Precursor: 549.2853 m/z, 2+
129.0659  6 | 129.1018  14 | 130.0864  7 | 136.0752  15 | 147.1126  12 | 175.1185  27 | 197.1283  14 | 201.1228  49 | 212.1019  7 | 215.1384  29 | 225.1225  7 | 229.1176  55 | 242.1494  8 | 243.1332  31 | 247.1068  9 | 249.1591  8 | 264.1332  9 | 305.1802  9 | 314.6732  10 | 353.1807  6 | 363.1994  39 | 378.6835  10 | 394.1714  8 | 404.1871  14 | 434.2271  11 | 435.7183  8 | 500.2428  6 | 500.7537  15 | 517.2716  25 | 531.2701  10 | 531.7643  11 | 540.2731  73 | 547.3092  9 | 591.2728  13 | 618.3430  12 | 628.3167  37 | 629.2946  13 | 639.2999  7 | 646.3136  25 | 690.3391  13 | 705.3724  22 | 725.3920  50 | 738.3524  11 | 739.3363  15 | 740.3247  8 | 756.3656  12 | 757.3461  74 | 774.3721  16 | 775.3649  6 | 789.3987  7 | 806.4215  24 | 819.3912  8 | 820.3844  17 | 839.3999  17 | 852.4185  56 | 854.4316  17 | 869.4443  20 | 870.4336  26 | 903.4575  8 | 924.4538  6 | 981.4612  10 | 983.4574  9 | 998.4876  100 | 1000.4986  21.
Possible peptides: unknown
Precursor neutral mass: 1096.556 Da

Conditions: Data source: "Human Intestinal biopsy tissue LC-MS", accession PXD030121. Organism: Homo sapiens. Conditions of this sample: material: colon biopsy tissue; clinical group: severe ulcerative colitis; treatment: none (no infliximab history). Protein cleavage by trypsin. Instrument: Orbitrap Exploris 480 (fragmentation by HCD).